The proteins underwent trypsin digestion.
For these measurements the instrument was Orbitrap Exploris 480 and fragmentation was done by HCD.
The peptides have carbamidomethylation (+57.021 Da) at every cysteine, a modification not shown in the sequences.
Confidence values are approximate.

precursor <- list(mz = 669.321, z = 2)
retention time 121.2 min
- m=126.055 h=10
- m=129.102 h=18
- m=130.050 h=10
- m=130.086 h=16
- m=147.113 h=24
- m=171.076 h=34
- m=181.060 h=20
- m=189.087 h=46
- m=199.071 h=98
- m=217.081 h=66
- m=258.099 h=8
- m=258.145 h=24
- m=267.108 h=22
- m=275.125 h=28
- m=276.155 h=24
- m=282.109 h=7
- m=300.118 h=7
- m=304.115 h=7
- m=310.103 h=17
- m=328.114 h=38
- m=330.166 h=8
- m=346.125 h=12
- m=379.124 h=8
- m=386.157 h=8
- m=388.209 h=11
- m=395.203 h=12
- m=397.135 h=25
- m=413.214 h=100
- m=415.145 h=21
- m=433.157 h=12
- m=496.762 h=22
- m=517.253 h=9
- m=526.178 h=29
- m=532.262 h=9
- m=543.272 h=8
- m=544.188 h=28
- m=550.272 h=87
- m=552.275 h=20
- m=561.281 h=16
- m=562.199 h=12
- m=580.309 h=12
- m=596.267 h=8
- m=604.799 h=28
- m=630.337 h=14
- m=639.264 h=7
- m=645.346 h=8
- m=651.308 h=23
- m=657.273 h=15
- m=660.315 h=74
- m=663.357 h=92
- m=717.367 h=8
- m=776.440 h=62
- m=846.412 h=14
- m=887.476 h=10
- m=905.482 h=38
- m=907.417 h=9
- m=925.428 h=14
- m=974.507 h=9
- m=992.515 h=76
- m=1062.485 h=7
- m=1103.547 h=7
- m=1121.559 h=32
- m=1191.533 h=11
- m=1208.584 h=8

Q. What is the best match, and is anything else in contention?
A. ESESEILHHEK [99%]

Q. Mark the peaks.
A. y1-H2O at 129.10, y1-NH3 at 130.09, y1 at 147.11, a2 at 189.09, b2-H2O at 199.07, b2 at 217.08, y2-H2O at 258.15, internal-HE at 267.11, internal-HH at 275.13, y2 at 276.16, internal-SES at 304.12, b3-H2O at 328.11, internal-SEI at 330.17, b3 at 346.13, internal-LHH at 388.21, y3-H2O at 395.20, y3 at 413.21, b4-H2O at 415.15, b4 at 433.16, y8²⁺ at 496.76, internal-LHHE at 517.25, y4-H2O at 532.26, b5-H2O at 544.19, y4 at 550.27, y9-H2O²⁺ at 552.28, y9²⁺ at 561.28, b5 at 562.20, b10²⁺ at 596.27, y10²⁺ at 604.80, y5-H2O at 645.35, b6-H2O at 657.27, precursor-H2O²⁺ at 660.32, y5 at 663.36, y6 at 776.44, y7-H2O at 887.48, y7 at 905.48, b8-H2O at 907.42, b8 at 925.43, y8-H2O at 974.51, y8 at 992.52, b9 at 1062.49, y9-H2O at 1103.55, y9 at 1121.56, b10 at 1191.53, y10 at 1208.58